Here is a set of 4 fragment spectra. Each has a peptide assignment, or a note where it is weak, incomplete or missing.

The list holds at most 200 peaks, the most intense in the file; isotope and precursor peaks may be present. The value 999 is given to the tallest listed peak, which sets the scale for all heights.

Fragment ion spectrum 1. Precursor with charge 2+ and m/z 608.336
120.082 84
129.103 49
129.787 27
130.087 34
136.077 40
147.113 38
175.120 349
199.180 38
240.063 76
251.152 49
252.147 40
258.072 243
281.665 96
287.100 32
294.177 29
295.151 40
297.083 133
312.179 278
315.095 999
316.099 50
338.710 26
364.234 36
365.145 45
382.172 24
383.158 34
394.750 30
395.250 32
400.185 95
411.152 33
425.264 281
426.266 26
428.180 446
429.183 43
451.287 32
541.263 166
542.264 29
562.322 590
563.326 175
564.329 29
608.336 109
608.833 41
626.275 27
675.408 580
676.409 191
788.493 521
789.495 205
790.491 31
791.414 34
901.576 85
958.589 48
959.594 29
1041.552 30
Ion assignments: y1 175.120, b2-18 240.063, internal-LH 251.152, b2 258.072, a3 287.100, y2-17 295.151, b3-18 297.083, y2 312.179, b3 315.095, b3 isotope 316.099, internal-LLH 364.234, y6^2 394.750, a4 400.185, b4-17 411.152, y3 425.264, y3 isotope 426.266, b4 428.180, b4 isotope 429.183, b5 541.263, b5 isotope 542.264, y4 562.322, y4 isotope 563.326, y4 2nd isotope 564.329, prec^2 608.336, prec^2 isotope 608.833, y5 675.408, y5 isotope 676.409, y6 788.493, y6 isotope 789.495, y6 2nd isotope 790.491, b7 791.414, y7 901.576, b9 1041.552
Candidate: [Formyl]-DNGLLLHIHR 90%
Modified residues: formylation on the N-terminus | Backbone bonds with an ion: 8 of 9 | Neutral mass: 1214.657 Da

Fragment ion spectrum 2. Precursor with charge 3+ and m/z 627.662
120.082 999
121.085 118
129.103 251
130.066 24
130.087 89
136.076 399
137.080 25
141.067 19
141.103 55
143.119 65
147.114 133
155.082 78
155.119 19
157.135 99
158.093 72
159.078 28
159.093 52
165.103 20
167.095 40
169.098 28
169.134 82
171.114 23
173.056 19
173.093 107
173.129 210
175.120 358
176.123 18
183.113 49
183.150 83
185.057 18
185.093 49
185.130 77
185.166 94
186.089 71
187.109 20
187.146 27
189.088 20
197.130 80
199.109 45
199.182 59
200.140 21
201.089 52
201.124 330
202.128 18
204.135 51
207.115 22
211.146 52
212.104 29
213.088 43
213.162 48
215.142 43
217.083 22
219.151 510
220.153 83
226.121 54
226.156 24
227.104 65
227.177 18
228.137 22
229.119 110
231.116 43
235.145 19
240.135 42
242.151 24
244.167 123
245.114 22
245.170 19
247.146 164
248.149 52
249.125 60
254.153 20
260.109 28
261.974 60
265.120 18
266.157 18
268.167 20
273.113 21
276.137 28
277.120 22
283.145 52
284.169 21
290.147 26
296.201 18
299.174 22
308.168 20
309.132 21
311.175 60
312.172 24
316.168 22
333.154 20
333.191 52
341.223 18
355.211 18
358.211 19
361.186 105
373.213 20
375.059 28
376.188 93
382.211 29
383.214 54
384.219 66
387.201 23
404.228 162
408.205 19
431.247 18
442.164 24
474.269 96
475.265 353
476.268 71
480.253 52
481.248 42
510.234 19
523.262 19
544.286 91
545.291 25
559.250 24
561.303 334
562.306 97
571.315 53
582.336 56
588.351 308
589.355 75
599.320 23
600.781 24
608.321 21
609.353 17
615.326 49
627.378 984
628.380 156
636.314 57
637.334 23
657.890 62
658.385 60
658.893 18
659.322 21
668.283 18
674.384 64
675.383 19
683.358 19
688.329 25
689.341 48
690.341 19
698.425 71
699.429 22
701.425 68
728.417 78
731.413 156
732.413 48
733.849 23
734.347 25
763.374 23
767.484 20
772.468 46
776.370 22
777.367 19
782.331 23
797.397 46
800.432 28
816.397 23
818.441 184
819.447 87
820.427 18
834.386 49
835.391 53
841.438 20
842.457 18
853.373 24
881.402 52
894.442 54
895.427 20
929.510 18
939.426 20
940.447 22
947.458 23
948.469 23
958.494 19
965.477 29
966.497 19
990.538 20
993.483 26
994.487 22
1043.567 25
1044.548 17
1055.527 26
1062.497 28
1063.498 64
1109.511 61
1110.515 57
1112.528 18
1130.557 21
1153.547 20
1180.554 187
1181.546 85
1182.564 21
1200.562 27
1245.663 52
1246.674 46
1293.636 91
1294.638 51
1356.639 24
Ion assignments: immonium F 120.082, immonium F isotope 121.085, y1-17 158.093, y3^2 167.095, y1 175.120, y1 isotope 176.123, a2 201.124, a2 isotope 202.128, b2 229.119, y3-17 316.168, y3 333.191, y4-17 387.201, y4 404.228, y5 475.265, y5 isotope 476.268, y6-17 571.315, y6 588.351, y6 isotope 589.355, a5 608.321, b5 636.314, y7 701.425, y8 772.468, b9 1109.511, b9 isotope 1110.515, b10 1180.554, y12 1245.663, y12 isotope 1246.674, b11 1293.636, b11 isotope 1294.638
Candidate: DLVNH[Carbamidomethyl]PNFDAIIAAGTR 65% or [Carbamidomethyl]-DLVNHPNFDAIIAAGTR 5%
The peaks do not settle the modification site.
Neutral mass: 1879.964 Da

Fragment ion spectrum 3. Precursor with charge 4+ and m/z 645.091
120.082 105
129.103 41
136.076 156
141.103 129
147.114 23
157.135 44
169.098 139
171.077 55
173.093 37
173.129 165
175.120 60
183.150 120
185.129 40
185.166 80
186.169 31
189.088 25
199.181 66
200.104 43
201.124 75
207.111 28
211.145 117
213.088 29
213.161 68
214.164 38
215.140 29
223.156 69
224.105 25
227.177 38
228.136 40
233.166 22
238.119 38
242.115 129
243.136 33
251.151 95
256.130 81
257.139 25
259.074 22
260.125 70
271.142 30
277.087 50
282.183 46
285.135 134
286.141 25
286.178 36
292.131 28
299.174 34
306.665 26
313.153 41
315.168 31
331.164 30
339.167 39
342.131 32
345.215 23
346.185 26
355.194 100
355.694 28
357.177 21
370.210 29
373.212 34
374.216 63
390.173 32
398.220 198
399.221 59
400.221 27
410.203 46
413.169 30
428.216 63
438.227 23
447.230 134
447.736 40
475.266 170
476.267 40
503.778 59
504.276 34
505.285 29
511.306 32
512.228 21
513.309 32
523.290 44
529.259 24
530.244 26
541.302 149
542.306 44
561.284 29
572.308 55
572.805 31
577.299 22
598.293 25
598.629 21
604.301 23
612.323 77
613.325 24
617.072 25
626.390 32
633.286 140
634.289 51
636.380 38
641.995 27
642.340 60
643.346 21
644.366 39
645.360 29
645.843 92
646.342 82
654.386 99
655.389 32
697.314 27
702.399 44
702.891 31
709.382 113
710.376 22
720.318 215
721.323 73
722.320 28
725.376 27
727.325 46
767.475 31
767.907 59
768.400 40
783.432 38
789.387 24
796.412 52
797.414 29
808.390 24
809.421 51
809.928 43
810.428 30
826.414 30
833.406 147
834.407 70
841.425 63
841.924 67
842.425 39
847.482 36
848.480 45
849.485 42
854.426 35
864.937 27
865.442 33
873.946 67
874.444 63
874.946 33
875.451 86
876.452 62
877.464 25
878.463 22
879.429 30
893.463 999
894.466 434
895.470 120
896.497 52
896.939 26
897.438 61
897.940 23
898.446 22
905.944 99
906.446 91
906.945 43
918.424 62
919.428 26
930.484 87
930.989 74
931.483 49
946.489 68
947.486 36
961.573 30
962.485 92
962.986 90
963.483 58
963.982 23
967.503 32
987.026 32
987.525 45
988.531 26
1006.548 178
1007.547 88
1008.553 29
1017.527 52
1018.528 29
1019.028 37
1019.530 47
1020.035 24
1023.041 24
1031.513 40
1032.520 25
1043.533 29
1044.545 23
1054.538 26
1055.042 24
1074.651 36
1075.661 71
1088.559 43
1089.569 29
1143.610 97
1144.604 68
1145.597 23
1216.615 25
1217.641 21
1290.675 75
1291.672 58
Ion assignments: immonium F 120.082, internal-PA-28 141.103, internal-AL-28 157.135, internal-PA 169.098, internal-ST-18 171.077, internal-TA 173.093, y1 175.120, a2 183.150, internal-AL 185.129, internal-ST 189.088, internal-LL-28 199.181, internal-AQ 200.104, b2 211.145, internal-LE-28 215.140, internal-HL-28 223.156, internal-LL 227.177, internal-PAS-18 238.119, internal-AST-18 242.115, internal-LE 243.136, internal-HL 251.151, internal-PAS 256.130, internal-FH-28 257.139, internal-EM[Oxidation]-18 259.074, internal-AST 260.125, internal-EM[Oxidation] 277.087, b3 282.183, internal-FH 285.135, internal-FH isotope 286.141, internal-TAL 286.178, y5^2 306.665, internal-ASTA 331.164, y6-18^2 346.185, y6^2 355.194, y6^2 isotope 355.694, internal-PAST 357.177, internal-STAL 373.212, y3 374.216, internal-LEM[Oxidation] 390.173, internal-IFH 398.220, internal-IFH isotope 399.221, internal-IFH 2nd isotope 400.221, internal-PASTA 428.216, y8-18^2 438.227, y8^2 447.230, y8^2 isotope 447.736, y4 475.266, y4 isotope 476.267, y9^2 503.778, y9^2 isotope 504.276, internal-IFHL 511.306, a6 513.309, b6-18 523.290, internal-MIFH 529.259, b6 541.302, b6 isotope 542.306, y14^3 561.284, y10^2 572.308, y10^2 isotope 572.805, y15^3 604.301, y5 612.323, y5 isotope 613.325, a7 626.390, b7-18 636.380, y16^3 641.995, b7 654.386, b7 isotope 655.389, y6 709.382, b8 767.475, y13^2 767.907, y7 796.412, y7 isotope 797.414, y14-64^2 809.421, y14-64^2 isotope 809.928, y14-64^2 2nd isotope 810.428, y14^2 841.425, y14^2 isotope 841.924, y14^2 2nd isotope 842.425, y15-64^2 873.946, y15-64^2 isotope 874.444, y15-64^2 2nd isotope 874.946, y8-18 875.451, y8-18 isotope 876.452, y8 893.463, y8 isotope 894.466, y8 2nd isotope 895.470, y15-18^2 896.939, y15-17^2 897.438, y15-17^2 isotope 897.940, y15-17^2 2nd isotope 898.446, y15^2 905.944, y15^2 isotope 906.446, y15^2 2nd isotope 906.945, y16-64^2 930.484, y16-64^2 isotope 930.989, y16-64^2 2nd isotope 931.483, y16^2 962.485, y16^2 isotope 962.986, y16^2 2nd isotope 963.483, y16^2 3rd isotope 963.982, y9 1006.548, y9 isotope 1007.547, y9 2nd isotope 1008.553, y18^2 1054.538, y18^2 isotope 1055.042, y10 1143.610, y10 isotope 1144.604, y11 1290.675, y11 isotope 1291.672
Candidate: LPASTALLEM[Oxidation]MIFHLPSPHTAQR 95% or LPASTALLEMM[Oxidation]IFHLPSPHTAQR 5%
The peaks do not settle the modification site.
Modified residues: oxidation on M10 | Backbone bonds with an ion: 18 of 22 | Neutral mass: 2576.335 Da

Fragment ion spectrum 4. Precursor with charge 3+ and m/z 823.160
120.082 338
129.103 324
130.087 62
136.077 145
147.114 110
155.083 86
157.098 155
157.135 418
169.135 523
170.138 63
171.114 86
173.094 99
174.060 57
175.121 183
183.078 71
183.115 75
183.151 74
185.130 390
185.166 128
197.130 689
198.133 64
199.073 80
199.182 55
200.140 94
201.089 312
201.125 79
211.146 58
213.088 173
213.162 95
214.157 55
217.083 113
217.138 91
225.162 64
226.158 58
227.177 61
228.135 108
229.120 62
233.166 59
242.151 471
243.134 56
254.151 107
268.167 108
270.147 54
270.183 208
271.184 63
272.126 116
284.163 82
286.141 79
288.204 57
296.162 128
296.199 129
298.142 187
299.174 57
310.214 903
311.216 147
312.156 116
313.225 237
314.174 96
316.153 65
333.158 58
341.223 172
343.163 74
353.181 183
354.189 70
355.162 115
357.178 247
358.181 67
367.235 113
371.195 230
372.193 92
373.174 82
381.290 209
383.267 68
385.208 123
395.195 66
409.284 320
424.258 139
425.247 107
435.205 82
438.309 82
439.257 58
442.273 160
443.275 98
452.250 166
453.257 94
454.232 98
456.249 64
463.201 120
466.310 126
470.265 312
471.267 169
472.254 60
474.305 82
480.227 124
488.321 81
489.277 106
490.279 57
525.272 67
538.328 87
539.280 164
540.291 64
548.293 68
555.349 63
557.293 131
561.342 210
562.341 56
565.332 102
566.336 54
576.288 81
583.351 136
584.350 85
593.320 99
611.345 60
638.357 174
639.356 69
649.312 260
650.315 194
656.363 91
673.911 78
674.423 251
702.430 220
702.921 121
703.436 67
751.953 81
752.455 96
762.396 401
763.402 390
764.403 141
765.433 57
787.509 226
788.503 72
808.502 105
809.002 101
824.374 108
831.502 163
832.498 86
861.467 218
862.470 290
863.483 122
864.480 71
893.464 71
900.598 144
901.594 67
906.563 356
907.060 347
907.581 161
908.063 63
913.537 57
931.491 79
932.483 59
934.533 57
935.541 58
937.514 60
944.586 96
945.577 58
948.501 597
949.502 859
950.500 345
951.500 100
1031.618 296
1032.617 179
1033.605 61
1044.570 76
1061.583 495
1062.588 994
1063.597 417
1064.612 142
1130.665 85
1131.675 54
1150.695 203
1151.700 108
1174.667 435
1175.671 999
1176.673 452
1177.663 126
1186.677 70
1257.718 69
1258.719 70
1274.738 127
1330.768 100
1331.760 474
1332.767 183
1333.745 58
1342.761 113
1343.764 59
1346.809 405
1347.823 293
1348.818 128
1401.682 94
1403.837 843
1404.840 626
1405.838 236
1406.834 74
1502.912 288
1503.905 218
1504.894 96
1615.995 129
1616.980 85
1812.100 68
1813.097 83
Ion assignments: y1-18 129.103, y1-17 130.087, immonium Y 136.077, y1 147.114, a2 157.135, b2 185.130, y2-18 200.140, y2-17 201.125, a3 214.157, b3 242.151, internal-VGP 254.151, internal-LGV 270.183, internal-LGV isotope 271.184, internal-GVD 272.126, internal-PVS 284.163, internal-VPV 296.199, internal-VDT-18 298.142, internal-PVL 310.214, internal-PVL isotope 311.216, a4 313.225, internal-VDT 316.153, b4 341.223, internal-LVGP 367.235, internal-GVDT 373.174, internal-VPVL 409.284, b5 456.249, internal-PVLVG 466.310, y4 474.305, b6-18 539.280, b6 557.293, y5 561.342, y5 isotope 562.341, b7-18 638.357, b7-18 isotope 639.356, b7 656.363, y12^2 673.911, y6 674.423, y13^2 702.430, y14^2 751.953, y14^2 isotope 752.455, y7 787.509, y15^2 808.502, y15^2 isotope 809.002, y8 900.598, y8 isotope 901.594, y17^2 906.563, y17^2 isotope 907.060, y10 1150.695, y10 isotope 1151.700, y12 1346.809, y12 isotope 1347.823, y12 2nd isotope 1348.818, y13 1403.837, y13 isotope 1404.840, y13 2nd isotope 1405.838, y13 3rd isotope 1406.834, y14 1502.912, y14 isotope 1503.905, y15 1615.995, y17 1812.100, y17 isotope 1813.097
Candidate: ALGVDTVPVLVGPVSYLLLSK[Carbamidomethyl]AAK 70%
Neutral mass: 2466.458 Da

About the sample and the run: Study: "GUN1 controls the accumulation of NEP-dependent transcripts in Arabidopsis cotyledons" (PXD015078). The analysed material came from Arabidopsis thaliana. Digest: trypsin. Tandem mass spectra were obtained on Q Exactive.